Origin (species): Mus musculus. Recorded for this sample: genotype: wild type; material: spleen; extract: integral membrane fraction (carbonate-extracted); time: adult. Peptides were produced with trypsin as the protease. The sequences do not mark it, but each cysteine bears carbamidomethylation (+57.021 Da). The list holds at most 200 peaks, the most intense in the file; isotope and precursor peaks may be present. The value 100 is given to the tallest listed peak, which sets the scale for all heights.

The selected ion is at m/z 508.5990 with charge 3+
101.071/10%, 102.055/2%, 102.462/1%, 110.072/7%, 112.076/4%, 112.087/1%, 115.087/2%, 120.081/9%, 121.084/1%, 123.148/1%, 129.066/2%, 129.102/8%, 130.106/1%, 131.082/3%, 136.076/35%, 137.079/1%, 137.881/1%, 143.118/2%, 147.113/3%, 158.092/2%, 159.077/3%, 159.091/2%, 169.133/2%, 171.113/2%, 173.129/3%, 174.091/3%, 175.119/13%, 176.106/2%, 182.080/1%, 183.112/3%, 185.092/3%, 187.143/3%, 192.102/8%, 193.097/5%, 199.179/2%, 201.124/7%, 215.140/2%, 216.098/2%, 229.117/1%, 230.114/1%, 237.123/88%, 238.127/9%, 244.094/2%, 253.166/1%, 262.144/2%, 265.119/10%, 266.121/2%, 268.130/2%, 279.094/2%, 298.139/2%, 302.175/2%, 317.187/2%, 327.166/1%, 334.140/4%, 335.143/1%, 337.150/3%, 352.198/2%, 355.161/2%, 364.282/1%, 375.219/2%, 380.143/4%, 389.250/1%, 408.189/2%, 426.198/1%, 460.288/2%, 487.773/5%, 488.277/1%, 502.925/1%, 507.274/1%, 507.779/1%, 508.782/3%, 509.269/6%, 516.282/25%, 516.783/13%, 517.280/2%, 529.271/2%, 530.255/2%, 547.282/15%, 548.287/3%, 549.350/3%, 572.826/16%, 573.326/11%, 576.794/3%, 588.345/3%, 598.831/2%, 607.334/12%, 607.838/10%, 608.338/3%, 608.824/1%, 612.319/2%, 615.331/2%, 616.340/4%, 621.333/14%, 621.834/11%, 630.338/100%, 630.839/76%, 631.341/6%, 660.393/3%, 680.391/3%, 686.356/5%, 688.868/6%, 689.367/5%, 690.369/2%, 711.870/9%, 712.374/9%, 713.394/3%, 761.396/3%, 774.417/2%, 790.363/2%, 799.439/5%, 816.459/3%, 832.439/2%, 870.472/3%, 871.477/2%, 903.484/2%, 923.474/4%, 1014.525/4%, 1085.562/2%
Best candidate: TYS[Formyl]LGSALRPSTSR
Confidence: 0.90
Other possibilities: -
Molecular formula: C64H106N20O23 | Error: +0.8 ppm | Intensity explained: 71% | Bonds covered: 9 of 13 | Protein: Vimentin (Vim, P20152) | Protein positions: 37-50 | Species: Mus musculus | Residues the ladder does not order: S6-A7, P10-S13
Ions assigned:
m/z 630.338: y12²⁺
m/z 237.123: a2
m/z 630.839: y12²⁺ 13C
m/z 136.076: imm Y
m/z 516.282: y10²⁺
m/z 572.826: y11²⁺
m/z 547.282: y5
m/z 621.333: y12-H2O²⁺
m/z 516.783: y10²⁺ 13C
m/z 175.119: y1
m/z 621.834: y12-H2O²⁺ 13C
m/z 573.326: y11²⁺ 13C
m/z 265.119: b2
m/z 711.870: y13²⁺
m/z 238.127: a2 13C
m/z 712.374: y13²⁺ 13C
m/z 201.124: int(S[Formyl]L-CO)
m/z 631.341: y12²⁺ 13C2
m/z 487.773: y9²⁺
m/z 799.439: y7-NH3
m/z 686.356: y6-NH3
m/z 1014.525: y10-NH3
m/z 380.143: b3
m/z 185.092: int(PS)
m/z 816.459: y7
m/z 870.472: y8-NH3
m/z 131.082: int(SA-CO)
m/z 548.287: y5 13C
m/z 159.077: int(SA)
m/z 529.271: y5-H2O
m/z 158.092: y1-NH3
m/z 171.113: int(LG)
m/z 517.280: y10²⁺ 13C2
m/z 352.198: y6²⁺
m/z 871.477: y8-NH3 13C
m/z 266.121: b2 13C
m/z 216.098: int(GSA)
m/z 530.255: y5-NH3
m/z 143.118: int(LG-CO)
m/z 137.079: imm Y 13C
m/z 229.117: int(S[Formyl]L)
m/z 488.277: y9²⁺ 13C
m/z 502.925: p-NH3³⁺
m/z 112.087: imm R-NH3